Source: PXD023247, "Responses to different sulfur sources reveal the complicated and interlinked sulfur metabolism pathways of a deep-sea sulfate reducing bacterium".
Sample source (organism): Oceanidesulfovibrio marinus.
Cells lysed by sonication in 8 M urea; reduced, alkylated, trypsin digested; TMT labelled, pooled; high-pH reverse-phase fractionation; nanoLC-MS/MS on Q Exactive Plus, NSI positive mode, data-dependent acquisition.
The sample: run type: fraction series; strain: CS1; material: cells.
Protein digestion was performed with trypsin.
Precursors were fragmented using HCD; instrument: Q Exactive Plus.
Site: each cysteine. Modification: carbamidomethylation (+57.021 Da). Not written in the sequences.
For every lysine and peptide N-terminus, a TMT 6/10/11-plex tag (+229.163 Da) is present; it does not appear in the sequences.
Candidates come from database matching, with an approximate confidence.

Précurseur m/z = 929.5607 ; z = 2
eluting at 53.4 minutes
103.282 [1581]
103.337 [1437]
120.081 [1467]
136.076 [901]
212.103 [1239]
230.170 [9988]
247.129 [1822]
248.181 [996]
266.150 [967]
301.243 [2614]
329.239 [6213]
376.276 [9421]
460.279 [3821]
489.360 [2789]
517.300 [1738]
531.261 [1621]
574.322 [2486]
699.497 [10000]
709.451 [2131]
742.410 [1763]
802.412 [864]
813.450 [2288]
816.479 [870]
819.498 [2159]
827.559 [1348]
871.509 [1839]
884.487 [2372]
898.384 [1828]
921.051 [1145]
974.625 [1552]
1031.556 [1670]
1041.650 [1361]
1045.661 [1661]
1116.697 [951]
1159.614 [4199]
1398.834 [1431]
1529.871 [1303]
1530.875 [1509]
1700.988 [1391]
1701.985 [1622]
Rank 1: VMGGPAAAFQPLLK (confidence 0.99)
Modifications: only the fixed ones; Formula: C81[13C]8H146N18[15N]2O20S; Matched intensity: 76%; Bonds covered: 11 of 13; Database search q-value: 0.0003; Organism: Oceanidesulfovibrio marinus; Neutral mass: 1857.107 Da
Peak labels: y4 at 699.497, whole tag at 230.170, y1 at 376.276, b1 at 329.239, b10 at 1159.614, b2 at 460.279, y2 at 489.360, a1 at 301.243, b4 at 574.322, b8 at 884.487, b7 at 813.450, b6 at 742.410, b3 at 517.300, b9 at 1031.556, y7 at 1045.661, y6 at 974.625, y13 isotope at 1530.875, immonium F at 120.081, y12 at 1398.834, y5 at 827.559, y13 at 1529.871, int GGP at 212.103, precursor-NH3 2+ at 921.051, y8 at 1116.697